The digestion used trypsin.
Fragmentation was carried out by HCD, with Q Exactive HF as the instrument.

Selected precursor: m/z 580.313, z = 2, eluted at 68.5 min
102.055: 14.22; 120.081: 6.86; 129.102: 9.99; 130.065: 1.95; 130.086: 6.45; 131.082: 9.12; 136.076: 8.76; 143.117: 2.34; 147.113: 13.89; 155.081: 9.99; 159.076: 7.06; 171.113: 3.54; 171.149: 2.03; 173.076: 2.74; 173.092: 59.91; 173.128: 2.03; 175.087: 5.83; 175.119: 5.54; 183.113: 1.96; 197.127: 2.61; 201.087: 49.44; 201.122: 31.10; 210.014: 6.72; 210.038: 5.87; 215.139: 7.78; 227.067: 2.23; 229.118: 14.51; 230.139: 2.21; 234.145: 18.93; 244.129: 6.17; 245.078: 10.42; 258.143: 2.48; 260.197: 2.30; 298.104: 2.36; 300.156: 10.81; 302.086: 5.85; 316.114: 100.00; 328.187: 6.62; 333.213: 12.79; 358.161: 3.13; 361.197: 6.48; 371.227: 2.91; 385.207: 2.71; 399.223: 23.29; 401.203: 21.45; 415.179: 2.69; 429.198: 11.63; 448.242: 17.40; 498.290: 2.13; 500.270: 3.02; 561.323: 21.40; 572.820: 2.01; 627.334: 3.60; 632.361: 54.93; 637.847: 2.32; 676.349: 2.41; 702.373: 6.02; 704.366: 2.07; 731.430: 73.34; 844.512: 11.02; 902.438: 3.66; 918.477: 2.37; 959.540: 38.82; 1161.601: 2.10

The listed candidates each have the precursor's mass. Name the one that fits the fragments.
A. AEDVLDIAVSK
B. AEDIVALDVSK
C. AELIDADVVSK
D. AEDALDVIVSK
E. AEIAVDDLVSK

B, peptide AEDIVALDVSK.

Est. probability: 99%
Fragment annotation:
147.113 y1
234.145 y2
333.213 y3
448.242 y4
561.323 y5
632.361 y6
731.430 y7
844.512 y8
959.540 y9
201.087 b2
316.114 b3
429.198 b4
129.102 y1-H2O
130.086 y1-NH3
298.104 b3-H2O
173.092 a2
401.203 a4
143.117 internal-VA-CO
171.113 internal-VA
201.122 internal-DI-CO
227.067 internal-ED-H2O
229.118 internal-DI
245.078 internal-ED
300.156 internal-ALD
328.187 internal-DIV
358.161 internal-EDI
399.223 internal-DIVA
102.055 E immonium